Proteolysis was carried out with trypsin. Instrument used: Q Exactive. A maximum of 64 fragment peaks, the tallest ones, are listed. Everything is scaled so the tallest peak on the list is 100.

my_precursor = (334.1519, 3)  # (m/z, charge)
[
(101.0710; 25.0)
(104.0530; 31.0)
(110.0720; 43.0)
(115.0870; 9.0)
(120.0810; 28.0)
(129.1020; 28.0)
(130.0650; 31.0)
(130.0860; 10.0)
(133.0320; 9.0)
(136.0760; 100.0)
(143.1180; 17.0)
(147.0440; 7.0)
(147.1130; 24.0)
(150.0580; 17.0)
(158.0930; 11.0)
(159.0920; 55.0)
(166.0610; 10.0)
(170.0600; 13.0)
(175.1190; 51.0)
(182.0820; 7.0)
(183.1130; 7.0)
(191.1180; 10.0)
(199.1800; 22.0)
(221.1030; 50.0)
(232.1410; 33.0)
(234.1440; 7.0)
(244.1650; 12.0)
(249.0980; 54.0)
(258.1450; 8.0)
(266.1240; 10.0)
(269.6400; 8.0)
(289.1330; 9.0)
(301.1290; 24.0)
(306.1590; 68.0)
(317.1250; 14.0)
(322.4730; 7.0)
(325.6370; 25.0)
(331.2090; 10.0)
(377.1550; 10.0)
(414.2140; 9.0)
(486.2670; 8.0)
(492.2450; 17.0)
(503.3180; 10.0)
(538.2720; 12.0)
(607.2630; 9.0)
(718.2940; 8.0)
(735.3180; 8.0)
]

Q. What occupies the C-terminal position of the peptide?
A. The residue is arginine (R).

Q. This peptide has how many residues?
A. Peptide length = 7 residues.

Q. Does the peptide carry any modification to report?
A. No modification to report.

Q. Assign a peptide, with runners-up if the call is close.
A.
  QHQDWMR (99%)

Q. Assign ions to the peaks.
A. 101.0710 a1+; 104.0530 imm. M; 110.0720 imm. H; 158.0930 y1-NH3+; 159.0920 imm. W; 175.1190 y1+; 249.0980 b2-NH3+; 266.1240 b2+; 289.1330 y2-NH3+; 306.1590 y2+; 377.1550 b3-NH3+; 492.2450 y3+; 607.2630 y4+; 718.2940 y5-NH3+; 735.3180 y5+

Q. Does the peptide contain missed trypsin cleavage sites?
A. None were missed.

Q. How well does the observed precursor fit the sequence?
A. m/z calculated: 334.1521. Resulting error: -0.6 ppm.

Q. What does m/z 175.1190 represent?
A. m/z 175.1190 is due to y1+, that is, the last residue (R), charge 1+.

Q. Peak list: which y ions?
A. y1, y2, y3, y4 and y5.